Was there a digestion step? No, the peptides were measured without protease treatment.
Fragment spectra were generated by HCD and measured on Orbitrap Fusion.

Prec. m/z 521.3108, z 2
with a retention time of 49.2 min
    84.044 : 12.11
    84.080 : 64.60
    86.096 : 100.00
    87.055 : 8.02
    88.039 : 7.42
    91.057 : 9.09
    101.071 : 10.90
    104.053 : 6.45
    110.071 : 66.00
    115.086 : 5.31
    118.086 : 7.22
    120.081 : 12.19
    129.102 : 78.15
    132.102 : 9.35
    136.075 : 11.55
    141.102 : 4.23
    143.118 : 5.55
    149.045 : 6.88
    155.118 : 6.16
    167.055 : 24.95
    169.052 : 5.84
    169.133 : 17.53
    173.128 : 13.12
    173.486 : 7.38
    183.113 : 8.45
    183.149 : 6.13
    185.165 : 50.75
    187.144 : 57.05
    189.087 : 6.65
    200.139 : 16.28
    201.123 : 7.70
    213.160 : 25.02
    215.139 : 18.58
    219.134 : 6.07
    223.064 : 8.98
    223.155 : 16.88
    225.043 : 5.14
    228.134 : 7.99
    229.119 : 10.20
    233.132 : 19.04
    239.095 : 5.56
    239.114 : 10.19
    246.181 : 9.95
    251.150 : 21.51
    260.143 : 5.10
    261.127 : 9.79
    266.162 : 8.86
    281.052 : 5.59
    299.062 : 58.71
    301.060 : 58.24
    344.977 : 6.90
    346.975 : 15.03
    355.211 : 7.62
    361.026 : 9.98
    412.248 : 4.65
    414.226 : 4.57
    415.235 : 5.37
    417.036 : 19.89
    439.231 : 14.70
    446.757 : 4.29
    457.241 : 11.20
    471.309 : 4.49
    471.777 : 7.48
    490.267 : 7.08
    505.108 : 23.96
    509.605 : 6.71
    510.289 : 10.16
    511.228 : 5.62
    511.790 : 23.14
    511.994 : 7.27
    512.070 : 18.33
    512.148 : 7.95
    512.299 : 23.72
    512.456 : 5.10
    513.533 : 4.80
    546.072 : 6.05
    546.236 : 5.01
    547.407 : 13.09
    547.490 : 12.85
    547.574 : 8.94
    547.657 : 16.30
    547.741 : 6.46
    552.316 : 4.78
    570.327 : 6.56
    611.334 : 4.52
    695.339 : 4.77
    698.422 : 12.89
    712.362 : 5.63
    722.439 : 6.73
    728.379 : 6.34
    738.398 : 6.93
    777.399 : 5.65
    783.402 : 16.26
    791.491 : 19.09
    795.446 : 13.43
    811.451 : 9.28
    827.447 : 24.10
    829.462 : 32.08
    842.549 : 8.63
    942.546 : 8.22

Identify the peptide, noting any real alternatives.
{"VLMKIHTSL": "confident"}

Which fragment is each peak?
132.102: y(1)+ | 219.134: y(2)+ | 457.241: y(4)+ | 570.327: y(5)+ | 698.422: y(6)+ | 829.462: y(7)+ | 415.235: y(7)++ | 942.546: y(8)+ | 471.777: y(8)++ | 213.160: b(2)+ | 722.439: b(6)+ | 412.248: b(7)++ | 201.123: y(2)-H2O+ | 439.231: y(4)-H2O+ | 552.316: y(5)-H2O+ | 811.451: y(7)-H2O+ | 446.757: b(8)-H2O++ | 185.165: a(2)+ | 510.289: int MKIH | 84.080: K-NH3 immonium | 86.096: L/I immonium | 104.053: M immonium | 110.071: H immonium

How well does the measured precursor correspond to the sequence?
The theoretical value, m/z 521.3099, yields a relative error of +1.7 ppm.

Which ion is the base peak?
The ion at m/z 86.096 is L/I immonium, corresponding to the immonium ion of leucine or isoleucine.